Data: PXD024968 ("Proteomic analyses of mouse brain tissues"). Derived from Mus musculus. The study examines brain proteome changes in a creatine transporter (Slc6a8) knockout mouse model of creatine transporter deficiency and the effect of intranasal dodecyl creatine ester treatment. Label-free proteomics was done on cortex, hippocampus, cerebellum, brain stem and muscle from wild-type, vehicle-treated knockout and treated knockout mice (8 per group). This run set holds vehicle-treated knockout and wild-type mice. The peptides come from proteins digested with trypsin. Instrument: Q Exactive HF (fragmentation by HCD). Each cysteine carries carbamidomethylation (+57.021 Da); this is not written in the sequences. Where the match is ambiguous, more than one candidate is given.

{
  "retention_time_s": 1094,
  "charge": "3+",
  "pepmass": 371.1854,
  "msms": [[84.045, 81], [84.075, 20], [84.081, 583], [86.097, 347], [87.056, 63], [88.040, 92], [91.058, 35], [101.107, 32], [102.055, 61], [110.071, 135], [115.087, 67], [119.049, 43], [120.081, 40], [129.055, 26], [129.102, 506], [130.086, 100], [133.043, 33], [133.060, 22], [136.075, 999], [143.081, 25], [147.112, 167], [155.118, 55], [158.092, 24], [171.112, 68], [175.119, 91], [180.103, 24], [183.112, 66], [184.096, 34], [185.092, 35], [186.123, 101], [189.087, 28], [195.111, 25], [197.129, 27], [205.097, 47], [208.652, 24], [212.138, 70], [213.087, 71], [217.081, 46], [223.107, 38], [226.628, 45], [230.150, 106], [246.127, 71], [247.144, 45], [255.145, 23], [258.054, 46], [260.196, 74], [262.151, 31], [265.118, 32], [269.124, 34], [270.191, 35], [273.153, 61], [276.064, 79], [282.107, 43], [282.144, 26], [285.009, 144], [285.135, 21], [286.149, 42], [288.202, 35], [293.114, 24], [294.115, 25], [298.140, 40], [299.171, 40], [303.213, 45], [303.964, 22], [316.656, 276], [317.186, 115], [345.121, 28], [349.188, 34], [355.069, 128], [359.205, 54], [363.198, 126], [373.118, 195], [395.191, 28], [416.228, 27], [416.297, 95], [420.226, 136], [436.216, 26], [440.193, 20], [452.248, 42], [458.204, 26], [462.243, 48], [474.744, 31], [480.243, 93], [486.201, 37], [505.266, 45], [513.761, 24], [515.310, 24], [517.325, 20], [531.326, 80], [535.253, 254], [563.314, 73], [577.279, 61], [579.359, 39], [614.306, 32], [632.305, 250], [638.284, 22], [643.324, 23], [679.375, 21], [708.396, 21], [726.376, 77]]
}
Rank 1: KTSYPDCIK (99%)
Theoretical neutral mass: 1110.5379 Da | Matched intensity: 54% | Backbone bonds with an ion: 6 of 8 | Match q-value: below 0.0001 | Residues the ladder does not order: K1-T2, S3-Y4
Assignments: 84.081 = imm(K-NH3), 86.097 = imm(L/I), 88.040 = imm(D), 101.107 = a1, 129.102 = y1-H2O, 130.086 = y1-NH3, 133.043 = imm(C(cam)), 136.075 = imm(Y), 147.112 = y1, 212.138 = b2-H2O, 230.150 = b2, 260.196 = y2, 299.171 = b3-H2O, 316.656 = y5^2, 373.118 = int PDC, 420.226 = y3, 452.248 = a4, 480.243 = b4, 486.201 = int PDCI, 535.253 = y4, 632.305 = y5